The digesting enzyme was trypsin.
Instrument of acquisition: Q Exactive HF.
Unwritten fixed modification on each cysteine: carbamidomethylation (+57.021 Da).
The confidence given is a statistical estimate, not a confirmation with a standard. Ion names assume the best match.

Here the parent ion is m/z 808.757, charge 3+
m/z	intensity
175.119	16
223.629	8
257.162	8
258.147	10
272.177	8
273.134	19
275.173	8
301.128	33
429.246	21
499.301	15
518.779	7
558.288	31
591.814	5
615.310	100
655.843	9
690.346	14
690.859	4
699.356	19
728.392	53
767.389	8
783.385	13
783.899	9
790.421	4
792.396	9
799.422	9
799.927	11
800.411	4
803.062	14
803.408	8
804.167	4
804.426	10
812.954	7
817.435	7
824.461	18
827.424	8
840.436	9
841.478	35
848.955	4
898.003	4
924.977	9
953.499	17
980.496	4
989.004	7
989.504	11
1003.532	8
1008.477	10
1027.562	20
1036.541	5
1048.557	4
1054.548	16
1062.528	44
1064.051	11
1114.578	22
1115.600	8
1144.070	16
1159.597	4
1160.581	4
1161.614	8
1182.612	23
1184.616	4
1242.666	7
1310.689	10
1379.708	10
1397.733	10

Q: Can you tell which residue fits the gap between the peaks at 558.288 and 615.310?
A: A difference of 57.022 is observed; it matches glycine (G), residue mass 57.021.

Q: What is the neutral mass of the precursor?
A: 2423.249 Da = 3 × (m/z − 1.00728).

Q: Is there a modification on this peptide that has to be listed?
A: No modifications to list.

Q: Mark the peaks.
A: y2 (275.17), y5 (558.29), y6 (615.31), y7 (728.39), y8 (841.48), y9 (1027.56), y10 (1114.58), y11 (1242.67), b5 (499.30), b8 (824.46), b9 (953.50), b10 (1054.55), b11 (1182.61), b11²⁺ (591.81), b12 (1310.69), b12²⁺ (655.84), b13²⁺ (699.36), b14²⁺ (792.40), y2-H2O (257.16), y2-NH3 (258.15), b10-H2O (1036.54), b10-H2O²⁺ (518.78), b13-H2O (1379.71), b13-H2O²⁺ (690.35), b14-H2O²⁺ (783.39), b15-NH3²⁺ (840.44), b17-H2O²⁺ (924.98)

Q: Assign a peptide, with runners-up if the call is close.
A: AALSRPLDETQQSWLLGPGEQK, probability 0.99